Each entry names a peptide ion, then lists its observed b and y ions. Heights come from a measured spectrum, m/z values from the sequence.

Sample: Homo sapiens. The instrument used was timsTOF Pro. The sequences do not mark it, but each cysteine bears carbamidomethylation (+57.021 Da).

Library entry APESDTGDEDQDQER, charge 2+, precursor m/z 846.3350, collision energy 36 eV
1394.530 : 522 "y12"
1307.498 : 328 "y11"
1192.471 : 597 "y10"
1145.423 : 328 "b11"
1091.424 : 522 "y9"
1034.402 : 328 "y8"
919.375 : 313 "y7"
902.337 : 328 "b9"
790.333 : 507 "y6"
773.295 : 567 "b8"
675.306 : 239 "y5"
658.268 : 522 "b7"
601.246 : 1000 "b6"
547.247 : 343 "y4"
500.199 : 164 "b5"
432.220 : 791 "y3"
304.162 : 164 "y2"
298.140 : 149 "b3"

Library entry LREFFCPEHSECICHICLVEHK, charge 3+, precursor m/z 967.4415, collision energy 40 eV
1309.076 : 1000 "b20 2+"
1244.555 : 618 "b19 2+"
1079.498 : 147 "b8"
853.403 : 353 "b6"
796.835 : 794 "b12 2+"
716.819 : 926 "b11 2+"
693.372 : 309 "b5"
512.283 : 794 "y4"
413.214 : 691 "y3"
284.172 : 147 "y2"

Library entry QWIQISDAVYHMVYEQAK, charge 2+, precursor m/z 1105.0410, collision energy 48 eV
1540.710 : 101 "y13"
1341.659 : 374 "b11"
1338.651 : 111 "y11"
1267.614 : 121 "y10"
1204.600 : 354 "b10"
1168.546 : 778 "y9"
1041.536 : 354 "b9"
1005.482 : 535 "y8"
942.468 : 475 "b8"
871.431 : 495 "b7"
868.423 : 384 "y7"
756.404 : 485 "b6"
737.383 : 475 "y6"
669.372 : 495 "b5"
638.314 : 1000 "y5"
556.288 : 727 "b4"
475.251 : 475 "y4"
428.229 : 818 "b3"
346.208 : 252 "y3"
315.145 : 626 "b2"

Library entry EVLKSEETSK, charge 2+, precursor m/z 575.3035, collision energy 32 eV
1020.557 : 538 "y9"
1003.494 : 269 "b9"
921.489 : 840 "y8"
916.462 : 294 "b8"
815.415 : 437 "b7"
808.405 : 1000 "y7"
686.372 : 84 "b6"
680.310 : 924 "y6"
593.278 : 471 "y5"
557.329 : 487 "b5"
464.235 : 210 "y4"
342.202 : 378 "b3"
335.193 : 630 "y3"
234.145 : 244 "y2"
229.118 : 605 "b2"

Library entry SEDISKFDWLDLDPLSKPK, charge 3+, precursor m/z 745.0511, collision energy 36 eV
1336.606 : 262 "b11"
1311.731 : 312 "y11"
1108.495 : 506 "b9"
1012.567 : 219 "y9"
1009.036 : 369 "y17 2+"
995.494 : 188 "b17 2+"
951.522 : 350 "y16 2+"
931.446 : 406 "b16 2+"
922.415 : 150 "b8"
897.540 : 131 "y8"
894.980 : 506 "y15 2+"
851.464 : 150 "y14 2+"
787.417 : 394 "y13 2+"
784.456 : 288 "y7"
725.348 : 350 "b12 2+"
669.429 : 1000 "y6"
668.806 : 275 "b11 2+"
660.320 : 156 "b6"
656.369 : 137 "y11 2+"
611.293 : 456 "b10 2+"
572.377 : 462 "y5"
563.329 : 356 "y10 2+"
532.225 : 213 "b5"
506.787 : 587 "y9 2+"
459.293 : 131 "y4"
449.274 : 556 "y8 2+"
445.193 : 500 "b4"
392.732 : 356 "y7 2+"
372.261 : 150 "y3"
335.218 : 475 "y6 2+"
332.109 : 350 "b3"
244.166 : 137 "y2"
217.082 : 300 "b2"

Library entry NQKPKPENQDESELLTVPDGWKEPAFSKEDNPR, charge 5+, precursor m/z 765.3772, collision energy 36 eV
1417.707 : 136 "y12"
1289.612 : 432 "y11"
1160.569 : 739 "y10"
1093.547 : 352 "y19 2+"
1063.517 : 148 "y9"
1037.005 : 261 "y18 2+"
992.480 : 750 "y8"
986.482 : 125 "y17 2+"
975.992 : 591 "b17 2+"
936.947 : 716 "y16 2+"
926.458 : 511 "b16 2+"
888.421 : 989 "y15 2+"
845.411 : 284 "y7"
830.908 : 739 "y14 2+"
819.392 : 636 "b14 2+"
762.850 : 307 "b13 2+"
758.379 : 830 "y6"
709.357 : 1000 "y12 2+"
698.329 : 477 "b12 2+"
654.813 : 250 "b11 2+"
630.284 : 727 "y5"
596.352 : 261 "b5"
590.291 : 398 "b10 2+"
580.788 : 352 "y10 2+"
496.743 : 455 "y8 2+"
468.749 : 432 "b8 2+"
423.209 : 341 "y7 2+"
411.727 : 227 "b7 2+"
386.215 : 159 "y3"
379.693 : 648 "y6 2+"
371.204 : 523 "b3"
243.109 : 682 "b2"

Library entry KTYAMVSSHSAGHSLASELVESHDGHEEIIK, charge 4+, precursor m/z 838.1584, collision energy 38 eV
825.446 : 455 "y7"
817.905 : 831 "y14 2+"
768.425 : 766 "y6"
722.836 : 1000 "b14 2+"
694.359 : 428 "b6"
595.291 : 130 "b5"
546.761 : 675 "b10 2+"
502.324 : 766 "y4"